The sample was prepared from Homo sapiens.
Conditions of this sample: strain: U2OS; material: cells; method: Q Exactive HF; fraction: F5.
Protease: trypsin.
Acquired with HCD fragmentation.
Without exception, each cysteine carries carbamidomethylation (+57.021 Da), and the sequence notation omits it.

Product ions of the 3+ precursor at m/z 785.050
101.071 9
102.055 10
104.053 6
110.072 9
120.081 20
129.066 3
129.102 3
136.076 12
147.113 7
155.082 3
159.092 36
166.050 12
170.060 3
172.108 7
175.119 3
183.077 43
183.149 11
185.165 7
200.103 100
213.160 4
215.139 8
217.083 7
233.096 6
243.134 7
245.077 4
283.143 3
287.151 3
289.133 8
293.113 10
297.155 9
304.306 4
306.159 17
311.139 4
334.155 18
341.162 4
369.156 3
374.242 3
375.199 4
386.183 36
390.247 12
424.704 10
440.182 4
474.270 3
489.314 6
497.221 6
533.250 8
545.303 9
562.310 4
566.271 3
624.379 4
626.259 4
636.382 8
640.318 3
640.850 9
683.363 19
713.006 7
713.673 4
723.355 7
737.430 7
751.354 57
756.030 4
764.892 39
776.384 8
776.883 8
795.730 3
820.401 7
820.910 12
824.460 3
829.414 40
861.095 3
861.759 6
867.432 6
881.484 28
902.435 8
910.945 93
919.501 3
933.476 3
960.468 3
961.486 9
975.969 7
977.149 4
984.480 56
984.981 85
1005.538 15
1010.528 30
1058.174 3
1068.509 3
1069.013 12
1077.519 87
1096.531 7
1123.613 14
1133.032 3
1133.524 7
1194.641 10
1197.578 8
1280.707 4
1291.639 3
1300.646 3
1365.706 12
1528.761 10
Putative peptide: AQWFYEYGNALEGSTFVSRK
Confidence: almost certain, 99%
Elemental formula: C109H153N27O32
Matched intensity: 74%
Protein: Zinc finger protein 7 (ZNF7, P17097)
Position in protein: 606-625
Precursor neutral mass: 2352.128 Da
Order taken from the database: A1-Q2, G8-N9, S18-R19
Peak labels:
101.071: Q immonium
102.055: E immonium
120.081: F immonium
129.102: y1-H2O
136.076: Y immonium
147.113: y1
159.092: W immonium
172.108: a2
183.077: b2-NH3
200.103: b2
215.139: int LE-CO
243.134: int LE
283.143: int FY-CO
293.113: int YE
306.159: int WF-CO
311.139: int FY
334.155: int WF
369.156: b3-NH3
386.183: b3
390.247: y3
440.182: int FYE
489.314: y4
497.221: int WFY
533.250: b4
562.310: y10^2+
626.259: int WFYE
636.382: y5
683.363: y13^2+
737.430: y6
764.892: y14^2+
820.401: y15-H2O^2+
820.910: y15-H2O^2+ M+1
824.460: y7
829.414: y15^2+
881.484: y8
902.435: y16-NH3^2+
910.945: y16^2+
975.969: y17-NH3^2+
984.480: y17^2+
984.981: y17^2+ M+1
1010.528: y9
1068.509: y18-H2O^2+
1069.013: y18-NH3^2+
1077.519: y18^2+
1123.613: y10
1133.032: y19-NH3^2+
1133.524: y19-NH3^2+ M+1
1194.641: y11
1365.706: y13